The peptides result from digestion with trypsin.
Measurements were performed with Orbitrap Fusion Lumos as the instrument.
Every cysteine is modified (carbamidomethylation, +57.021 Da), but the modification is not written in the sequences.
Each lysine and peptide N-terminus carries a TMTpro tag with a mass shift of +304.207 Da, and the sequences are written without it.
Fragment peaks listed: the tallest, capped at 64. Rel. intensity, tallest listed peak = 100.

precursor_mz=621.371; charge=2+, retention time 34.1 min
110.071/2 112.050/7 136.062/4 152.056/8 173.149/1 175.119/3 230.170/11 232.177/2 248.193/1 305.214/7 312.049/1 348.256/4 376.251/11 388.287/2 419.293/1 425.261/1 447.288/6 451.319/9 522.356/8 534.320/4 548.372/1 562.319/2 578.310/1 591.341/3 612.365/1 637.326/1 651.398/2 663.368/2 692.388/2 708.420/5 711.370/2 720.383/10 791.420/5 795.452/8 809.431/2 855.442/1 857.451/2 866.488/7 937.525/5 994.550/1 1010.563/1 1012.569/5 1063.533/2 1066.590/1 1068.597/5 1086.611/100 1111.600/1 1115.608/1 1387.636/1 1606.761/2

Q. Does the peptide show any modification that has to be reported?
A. No modifications to list.

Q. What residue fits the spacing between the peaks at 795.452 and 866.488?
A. The match is alanine (A): gap 71.036, residue mass 71.037.

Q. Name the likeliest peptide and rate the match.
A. AASGEAK
Est. probability: 0.90
Next best: none close

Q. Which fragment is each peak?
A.
305.214,tag ion
348.256,a1+
376.251,b1+
419.293,a2+
447.288,b2+
451.319,y1+
522.356,y2+
534.320,b3+
591.341,b4+
612.365,parent-H2O++
651.398,y3+
692.388,a5+
708.420,y4+
720.383,b5+
791.420,b6+
795.452,y5+
866.488,y6+

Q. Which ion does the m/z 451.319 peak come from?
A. mz=451.319; ion=y1+; description=the last residue (K), charge 1+

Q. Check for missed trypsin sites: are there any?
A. The peptide contains none.

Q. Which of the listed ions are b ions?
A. b1, b2, b3, b4, b5 and b6.